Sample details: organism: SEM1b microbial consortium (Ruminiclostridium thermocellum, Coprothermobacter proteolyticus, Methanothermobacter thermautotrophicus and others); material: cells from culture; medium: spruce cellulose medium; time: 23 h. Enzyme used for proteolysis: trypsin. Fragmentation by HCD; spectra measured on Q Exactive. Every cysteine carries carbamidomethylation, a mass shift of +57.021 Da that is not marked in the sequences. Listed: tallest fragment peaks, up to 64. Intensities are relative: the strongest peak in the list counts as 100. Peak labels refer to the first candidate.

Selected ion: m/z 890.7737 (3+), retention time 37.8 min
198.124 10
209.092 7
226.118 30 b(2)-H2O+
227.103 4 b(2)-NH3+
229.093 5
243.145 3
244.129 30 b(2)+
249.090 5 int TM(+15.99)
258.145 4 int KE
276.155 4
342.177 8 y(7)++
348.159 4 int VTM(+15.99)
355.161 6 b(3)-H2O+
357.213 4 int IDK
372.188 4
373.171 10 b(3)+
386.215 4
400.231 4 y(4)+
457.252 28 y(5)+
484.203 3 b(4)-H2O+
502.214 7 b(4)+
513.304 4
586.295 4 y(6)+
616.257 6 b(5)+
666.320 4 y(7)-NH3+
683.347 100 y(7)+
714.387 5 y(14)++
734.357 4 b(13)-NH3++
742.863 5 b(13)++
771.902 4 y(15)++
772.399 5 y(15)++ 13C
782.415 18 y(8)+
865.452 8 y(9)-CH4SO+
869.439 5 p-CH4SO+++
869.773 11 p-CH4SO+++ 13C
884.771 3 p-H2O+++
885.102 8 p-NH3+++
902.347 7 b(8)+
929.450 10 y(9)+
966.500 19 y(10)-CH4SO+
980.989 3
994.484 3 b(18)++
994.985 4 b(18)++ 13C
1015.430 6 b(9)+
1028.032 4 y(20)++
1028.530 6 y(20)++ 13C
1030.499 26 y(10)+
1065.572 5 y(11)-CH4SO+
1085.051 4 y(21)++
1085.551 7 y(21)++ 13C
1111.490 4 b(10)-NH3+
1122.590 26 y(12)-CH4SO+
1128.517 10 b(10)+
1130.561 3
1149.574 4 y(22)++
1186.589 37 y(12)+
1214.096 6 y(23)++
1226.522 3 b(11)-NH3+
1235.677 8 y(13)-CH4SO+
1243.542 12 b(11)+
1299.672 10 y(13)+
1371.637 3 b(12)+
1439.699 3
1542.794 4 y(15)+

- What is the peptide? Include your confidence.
  N(+0.98)KEENGNDLIDKIGVTM(+15.99)VPEGPAGR (0.99)

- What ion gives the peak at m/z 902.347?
  The signal at m/z 902.347 is annotated b(8)+: the first 8 residues (NKEENGND), charge 1+.

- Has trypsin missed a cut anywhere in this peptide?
  Uncut after K2 and K12; total 2.

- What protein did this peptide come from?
  Extracellular solute-binding protein family 1 (Cthe_1020, A3DE73, Acetivibrio thermocellus), residues 304 to 328.

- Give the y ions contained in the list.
  y4, y5, y6, y7, y8, y9, y10, y12, y13, y14, y15, y20, y21, y22 and y23.